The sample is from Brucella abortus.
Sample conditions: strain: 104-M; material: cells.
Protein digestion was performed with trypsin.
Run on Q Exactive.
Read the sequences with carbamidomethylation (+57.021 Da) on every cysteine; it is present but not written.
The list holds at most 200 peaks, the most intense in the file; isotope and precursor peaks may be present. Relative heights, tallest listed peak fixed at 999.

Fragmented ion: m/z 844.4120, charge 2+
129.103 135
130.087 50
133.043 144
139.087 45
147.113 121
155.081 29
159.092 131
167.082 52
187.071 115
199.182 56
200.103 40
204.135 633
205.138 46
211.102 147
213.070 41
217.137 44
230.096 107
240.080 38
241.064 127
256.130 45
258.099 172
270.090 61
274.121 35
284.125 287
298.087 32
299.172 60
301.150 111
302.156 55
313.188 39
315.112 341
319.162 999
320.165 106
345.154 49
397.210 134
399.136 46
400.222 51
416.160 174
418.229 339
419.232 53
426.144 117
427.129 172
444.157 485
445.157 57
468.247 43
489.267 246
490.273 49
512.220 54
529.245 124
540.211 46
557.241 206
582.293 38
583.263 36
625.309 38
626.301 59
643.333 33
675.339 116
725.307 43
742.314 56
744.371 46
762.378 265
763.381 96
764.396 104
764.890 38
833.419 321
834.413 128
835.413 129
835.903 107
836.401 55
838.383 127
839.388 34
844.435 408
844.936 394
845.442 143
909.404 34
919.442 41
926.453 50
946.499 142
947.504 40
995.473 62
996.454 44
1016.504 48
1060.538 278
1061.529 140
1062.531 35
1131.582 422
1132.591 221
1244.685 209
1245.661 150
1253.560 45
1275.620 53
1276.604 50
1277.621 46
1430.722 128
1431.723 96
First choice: CPGELANLASWAVN(deam)GK, probability 99%
Calculated monoisotopic mass: 1686.8036 Da; Precursor mass error: +3.5 ppm; Bonds covered: 15 of 15; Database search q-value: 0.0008; Observed mass: 1686.809 Da
Assignments: 129.103 (y1-H2O); 130.087 (y1-NH3); 133.043 (a1); 147.113 (y1); 155.081 (internal PG); 159.092 (imm. W); 187.071 (internal GE); 204.135 (y2); 205.138 (y2 M+1); 230.096 (a2); 240.080 (b2-H2O); 274.121 (internal SW); 284.125 (internal PGE); 299.172 (internal LAN); 301.150 (y3-H2O); 315.112 (b3); 319.162 (y3); 320.165 (y3 M+1); 345.154 (internal ASW); 397.210 (internal PGEL); 400.222 (y4-H2O); 416.160 (a4); 418.229 (y4); 419.232 (y4 M+1); 426.144 (b4-H2O); 444.157 (b4); 445.157 (b4 M+1); 468.247 (internal PGELA); 489.267 (y5); 490.273 (y5 M+1); 529.245 (a5); 557.241 (b5); 582.293 (internal PGELAN); 675.339 (y6); 742.314 (b7); 744.371 (y7-H2O); 762.378 (y7); 763.381 (y7 M+1); 764.396 (y15(2+)); 833.419 (y8); 835.413 (precursor-H2O(2+)); 835.903 (precursor-NH3(2+)); 836.401 (precursor-NH3(2+) M+1); 838.383 (b8-NH3); 839.388 (b8-NH3 M+1); 909.404 (b9-NH3); 926.453 (b9); 946.499 (y9); 947.504 (y9 M+1); 995.473 (b10-H2O); 996.454 (b10-NH3); 1060.538 (y10); 1131.582 (y11); 1132.591 (y11 M+1); 1244.685 (y12); 1253.560 (b12-NH3); 1430.722 (y14); 1431.723 (y14 M+1)